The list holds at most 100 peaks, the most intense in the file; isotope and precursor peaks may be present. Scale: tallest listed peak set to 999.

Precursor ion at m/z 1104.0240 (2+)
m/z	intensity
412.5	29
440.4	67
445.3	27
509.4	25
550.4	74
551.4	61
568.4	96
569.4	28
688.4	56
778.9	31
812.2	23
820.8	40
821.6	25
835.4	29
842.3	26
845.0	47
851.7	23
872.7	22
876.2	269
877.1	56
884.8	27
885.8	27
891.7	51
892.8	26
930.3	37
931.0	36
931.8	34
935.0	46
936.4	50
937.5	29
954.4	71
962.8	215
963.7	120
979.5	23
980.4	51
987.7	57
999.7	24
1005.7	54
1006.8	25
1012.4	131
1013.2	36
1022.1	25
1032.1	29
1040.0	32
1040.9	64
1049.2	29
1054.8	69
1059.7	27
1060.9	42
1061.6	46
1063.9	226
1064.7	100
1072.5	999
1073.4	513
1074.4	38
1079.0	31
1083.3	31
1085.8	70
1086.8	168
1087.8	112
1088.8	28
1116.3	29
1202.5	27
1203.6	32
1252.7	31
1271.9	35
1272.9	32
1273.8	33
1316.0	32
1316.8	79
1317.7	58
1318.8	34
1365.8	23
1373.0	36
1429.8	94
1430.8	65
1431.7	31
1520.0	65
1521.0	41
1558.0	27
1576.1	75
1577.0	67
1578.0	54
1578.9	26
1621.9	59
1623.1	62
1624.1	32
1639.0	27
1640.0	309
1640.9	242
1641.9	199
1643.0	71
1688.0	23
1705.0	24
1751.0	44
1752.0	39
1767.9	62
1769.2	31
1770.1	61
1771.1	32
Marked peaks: 688.4 is y(6); 835.4 is y(7) +F; 936.4 is y(8) +T; 1202.5 is y(10) +EH; 1316.8 is y(11) +N; 1429.8 is y(12) +L; 1640.0 is y(14) +PI; 1767.9 is y(15) +Q; 962.8 is y(17)++ +GV; 1012.4 is y(18)++ +V; 440.4 is b(5); 568.4 is b(6) +Q; 891.7 is b(9) +PIL; 1005.7 is b(10) +N; 1271.9 is b(12) +EH; 1373.0 is b(13) +T; 1520.0 is b(14) +F; 1770.1 is b(16) +C(triox)V; 1621.9 is y(14)-H2O; 550.4 is b(6)-H2O; 412.5 is a(5); 569.4 is b(6) iso1; 892.8 is b(9) iso1; 937.5 is y(8) iso1; 1006.8 is b(10) iso1; 1272.9 is b(12) iso1; 1317.7 is y(11) iso1; 1430.8 is y(12) iso1; 1521.0 is b(14) iso1; 1623.1 is y(14)-H2O iso1; 1640.9 is y(14) iso1; 1771.1 is b(16) iso1
First choice: SPVGVQPILNEHTFC(triox)VGM(ox)SK
Match confidence: 85%
Monoisotopic mass: 2206.0398 Da | Explained intensity: 32% | Observed mass: 2206.033 Da

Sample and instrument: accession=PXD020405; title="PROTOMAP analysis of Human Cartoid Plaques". The analysed material came from Homo sapiens. Recorded for this sample: material: carotid atherosclerotic plaque tissue; clinical group: carotid atherosclerosis; method: SDS-PAGE in-gel tryptic digest, label-free LC-MS/MS; fraction: gel band 13. Enzyme used for proteolysis: trypsin. For these spectra the fragmentation method was CID. MS2 resolution: low (0.5 m/z tolerance).